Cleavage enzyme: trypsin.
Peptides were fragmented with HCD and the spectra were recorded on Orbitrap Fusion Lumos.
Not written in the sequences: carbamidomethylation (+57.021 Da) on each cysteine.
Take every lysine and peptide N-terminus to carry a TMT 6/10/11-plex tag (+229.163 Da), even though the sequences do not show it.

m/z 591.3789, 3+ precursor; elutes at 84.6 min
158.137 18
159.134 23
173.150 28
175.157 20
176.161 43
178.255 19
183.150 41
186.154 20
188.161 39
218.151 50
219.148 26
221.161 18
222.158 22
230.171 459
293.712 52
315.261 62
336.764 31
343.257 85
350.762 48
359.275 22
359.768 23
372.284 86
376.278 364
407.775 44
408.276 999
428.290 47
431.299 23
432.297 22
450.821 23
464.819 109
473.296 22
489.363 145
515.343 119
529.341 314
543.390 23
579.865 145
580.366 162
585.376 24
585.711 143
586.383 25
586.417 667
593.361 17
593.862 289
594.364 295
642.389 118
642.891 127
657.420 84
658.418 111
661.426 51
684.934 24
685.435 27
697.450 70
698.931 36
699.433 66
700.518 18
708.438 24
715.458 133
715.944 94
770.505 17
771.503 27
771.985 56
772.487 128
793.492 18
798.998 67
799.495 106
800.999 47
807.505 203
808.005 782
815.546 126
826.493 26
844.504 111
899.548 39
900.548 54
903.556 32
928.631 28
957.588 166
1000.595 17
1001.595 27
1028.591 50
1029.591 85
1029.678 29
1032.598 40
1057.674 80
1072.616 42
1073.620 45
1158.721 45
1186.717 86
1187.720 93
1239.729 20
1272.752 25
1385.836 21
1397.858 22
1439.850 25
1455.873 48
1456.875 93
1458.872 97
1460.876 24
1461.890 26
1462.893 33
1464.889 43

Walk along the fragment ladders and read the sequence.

The precursor ion at m/z 591.3789 carries charge 3+, so its neutral mass is 1771.115 Da.

Starting from water plus a proton (19.018), the y series reads from the C-terminus:
y1 376.278: +357.260 = K(+229.16)
y2 489.363: +113.085 = L/I
y3 586.417: +97.054 = P
y4 715.458: +129.041 = E
y5 844.504: +129.046 = E
y6 957.588: +113.084 = L/I
y7 1072.616: +115.028 = D
Last y ion to whole peptide (MH+): 699.51 = a gap that fits K(+229.16) + L/I, after taking off the terminal +229.16 (order open)

b series, N-terminal residue first, counted from a proton (1.007):
b1 343.257: +342.250 = L/I with the terminal +229.16
b2 700.518: +357.261 = K(+229.16)
b3 815.546: +115.028 = D
b4 928.631: +113.085 = L/I
b5 1057.674: +129.043 = E
b6 1186.717: +129.043 = E
Gap from the last b ion to MH+ - H2O: 567.39 = a gap that this step does not resolve

The matching sequence is LKDIEEPLK, which has a calculated mass of 1771.106 Da. The ladders do not distinguish L from I.

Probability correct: 99%
Peak annotations: [(230.171, "tag ion"), (293.712, "y3^2"), (315.261, "a1"), (343.257, "b1"), (350.762, "b2^2"), (376.278, "y1"), (408.276, "b3^2"), (464.819, "b4^2"), (473.296, "internal-KD"), (489.363, "y2"), (529.341, "b5^2"), (585.376, "p-H2O^3"), (586.383, "internal-KDI"), (586.417, "y3"), (593.862, "b6^2"), (594.364, "b6^2 iso1"), (642.389, "b7^2"), (642.891, "b7^2 iso1"), (697.450, "y4-H2O"), (698.931, "b8^2"), (700.518, "b2"), (715.458, "y4"), (815.546, "b3"), (826.493, "y5-H2O"), (844.504, "y5"), (928.631, "b4"), (957.588, "y6"), (1029.678, "a5"), (1057.674, "b5"), (1072.616, "y7"), (1073.620, "y7 iso1"), (1158.721, "a6"), (1186.717, "b6"), (1187.720, "b6 iso1")]